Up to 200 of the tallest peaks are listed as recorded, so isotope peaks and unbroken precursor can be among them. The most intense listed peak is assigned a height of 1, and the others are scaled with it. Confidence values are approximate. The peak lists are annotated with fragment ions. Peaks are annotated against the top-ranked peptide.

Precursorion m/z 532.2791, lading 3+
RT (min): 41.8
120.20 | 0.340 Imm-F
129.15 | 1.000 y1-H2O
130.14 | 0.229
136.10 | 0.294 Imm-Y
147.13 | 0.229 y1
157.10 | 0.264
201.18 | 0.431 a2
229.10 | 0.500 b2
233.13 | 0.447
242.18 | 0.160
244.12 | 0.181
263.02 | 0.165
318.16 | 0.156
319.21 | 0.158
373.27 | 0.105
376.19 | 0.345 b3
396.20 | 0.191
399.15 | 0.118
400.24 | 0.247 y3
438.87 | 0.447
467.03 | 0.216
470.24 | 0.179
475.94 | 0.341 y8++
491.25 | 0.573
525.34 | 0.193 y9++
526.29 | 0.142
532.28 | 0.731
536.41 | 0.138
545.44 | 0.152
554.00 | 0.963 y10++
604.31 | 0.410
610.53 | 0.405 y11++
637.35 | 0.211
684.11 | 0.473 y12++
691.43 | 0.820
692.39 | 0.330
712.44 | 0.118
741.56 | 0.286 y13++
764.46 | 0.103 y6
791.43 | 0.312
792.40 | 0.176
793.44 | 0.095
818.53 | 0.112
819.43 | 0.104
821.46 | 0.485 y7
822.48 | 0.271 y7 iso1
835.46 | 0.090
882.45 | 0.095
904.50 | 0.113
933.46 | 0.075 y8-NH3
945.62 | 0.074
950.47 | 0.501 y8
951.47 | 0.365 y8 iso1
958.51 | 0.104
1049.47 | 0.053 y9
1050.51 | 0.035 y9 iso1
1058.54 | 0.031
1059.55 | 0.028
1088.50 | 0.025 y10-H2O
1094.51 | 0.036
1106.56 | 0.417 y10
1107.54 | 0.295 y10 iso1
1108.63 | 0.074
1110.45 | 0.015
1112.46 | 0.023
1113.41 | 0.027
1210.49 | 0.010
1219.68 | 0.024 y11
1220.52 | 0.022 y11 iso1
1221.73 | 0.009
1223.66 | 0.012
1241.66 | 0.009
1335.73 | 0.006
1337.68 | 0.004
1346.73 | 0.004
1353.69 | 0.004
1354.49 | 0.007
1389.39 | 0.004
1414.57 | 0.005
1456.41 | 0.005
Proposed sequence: LDFIGVEGSNYPRK (99%)
Mods: none
Elemental formula: C72H111N19O22
Mass error: +0.2 ppm
Share of listed intensity explained: 51%
Taxon: Mus musculus
Order taken from the database: S9-Y11, P12-R13

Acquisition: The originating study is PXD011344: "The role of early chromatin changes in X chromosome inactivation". The sample analysed here came from Mus musculus. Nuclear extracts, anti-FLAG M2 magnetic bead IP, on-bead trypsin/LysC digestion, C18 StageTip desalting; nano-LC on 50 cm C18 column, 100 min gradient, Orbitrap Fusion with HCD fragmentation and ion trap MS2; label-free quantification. Experimental condition: strain: TX1072 female embryonic stem cell line or derived clone; material: embryonic stem cell nuclear extract; extract: anti-FLAG immunoprecipitation, on-bead digest. The protein sample was treated with trypsin for digestion. Acquired on Orbitrap Fusion with HCD. Fragments were measured at unit resolution, so match them within 0.5 m/z.